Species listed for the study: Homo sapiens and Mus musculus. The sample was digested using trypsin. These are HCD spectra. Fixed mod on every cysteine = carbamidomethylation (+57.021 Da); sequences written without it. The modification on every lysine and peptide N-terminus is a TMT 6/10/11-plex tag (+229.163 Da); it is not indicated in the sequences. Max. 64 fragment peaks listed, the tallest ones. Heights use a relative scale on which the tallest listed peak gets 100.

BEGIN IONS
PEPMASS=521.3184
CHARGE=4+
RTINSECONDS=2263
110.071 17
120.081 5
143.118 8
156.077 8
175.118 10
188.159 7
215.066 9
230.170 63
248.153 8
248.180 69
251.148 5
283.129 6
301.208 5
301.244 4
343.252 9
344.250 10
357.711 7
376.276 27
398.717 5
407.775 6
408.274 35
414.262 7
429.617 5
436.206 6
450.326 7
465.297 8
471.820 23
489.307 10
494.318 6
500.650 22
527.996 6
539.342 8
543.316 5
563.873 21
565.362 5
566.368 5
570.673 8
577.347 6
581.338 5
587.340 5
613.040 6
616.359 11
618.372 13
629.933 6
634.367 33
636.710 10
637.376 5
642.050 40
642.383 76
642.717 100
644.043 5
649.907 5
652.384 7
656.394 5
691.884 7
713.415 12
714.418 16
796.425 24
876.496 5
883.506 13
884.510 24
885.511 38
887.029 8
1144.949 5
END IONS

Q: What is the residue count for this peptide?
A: Number of residues: 9.

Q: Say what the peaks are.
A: y1 (376.276); y2 (539.342); y4 (796.425); y4^2+ (398.717); y5^2+ (577.347); y6^2+ (634.367); y7^2+ (691.884); b1 (343.252); b3^2+ (408.274); b4^2+ (465.297); b5^3+ (429.617); intact tag (230.170)

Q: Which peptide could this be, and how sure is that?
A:
1. LKDNKPCYK, 0.99

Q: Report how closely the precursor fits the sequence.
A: With a calculated m/z of 521.3192, the error comes to -1.6 ppm.